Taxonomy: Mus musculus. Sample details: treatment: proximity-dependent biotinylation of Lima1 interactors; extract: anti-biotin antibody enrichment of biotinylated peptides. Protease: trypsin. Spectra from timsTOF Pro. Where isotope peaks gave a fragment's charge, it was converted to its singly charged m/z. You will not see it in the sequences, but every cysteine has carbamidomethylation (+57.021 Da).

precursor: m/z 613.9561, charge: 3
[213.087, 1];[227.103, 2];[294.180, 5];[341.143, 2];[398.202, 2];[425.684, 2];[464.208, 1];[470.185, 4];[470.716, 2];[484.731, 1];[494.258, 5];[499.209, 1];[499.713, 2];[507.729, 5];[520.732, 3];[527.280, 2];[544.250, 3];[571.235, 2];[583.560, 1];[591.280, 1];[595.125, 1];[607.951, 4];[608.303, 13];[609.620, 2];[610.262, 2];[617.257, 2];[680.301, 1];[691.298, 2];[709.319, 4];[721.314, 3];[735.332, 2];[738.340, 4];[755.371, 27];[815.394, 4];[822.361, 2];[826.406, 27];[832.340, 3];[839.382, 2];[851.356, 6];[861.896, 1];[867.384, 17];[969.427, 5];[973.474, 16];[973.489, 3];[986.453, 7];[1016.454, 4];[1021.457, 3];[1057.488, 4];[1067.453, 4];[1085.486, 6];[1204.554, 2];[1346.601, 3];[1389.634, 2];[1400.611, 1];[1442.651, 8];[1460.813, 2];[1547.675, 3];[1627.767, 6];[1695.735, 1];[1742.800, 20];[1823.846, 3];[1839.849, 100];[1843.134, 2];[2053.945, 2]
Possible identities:
1. PDGKPENEFAFNAEFK | 0.99
Calculated mass: 1838.8475 Da | Explained intensity: 77% | Bonds covered: 11 of 15 | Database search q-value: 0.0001 | Species: Mus musculus | Cleavage: one end was not made by the enzyme
Peak assignments:
213.09  b2+
227.10  int(PE)
294.18  y2+
341.14  int(PEN)
398.20  b4+
425.68  b8-NH3++
470.19  int(PENE)
494.26  y4+
507.73  b9++
591.28  y5-NH3+
607.95  p-H2O+++
608.30  y5+
617.26  int(PENEF)
709.32  b13++
721.31  b7-NH3+
738.34  b7+
755.37  y6+
826.41  y7+
839.38  a8+
867.38  b8+
973.47  y8+
1057.49  a10+
1085.49  b10+
1346.60  b12+
1400.61  b13-NH3+
1442.65  y12+
1627.77  y14+
1742.80  y15+
1839.85  p+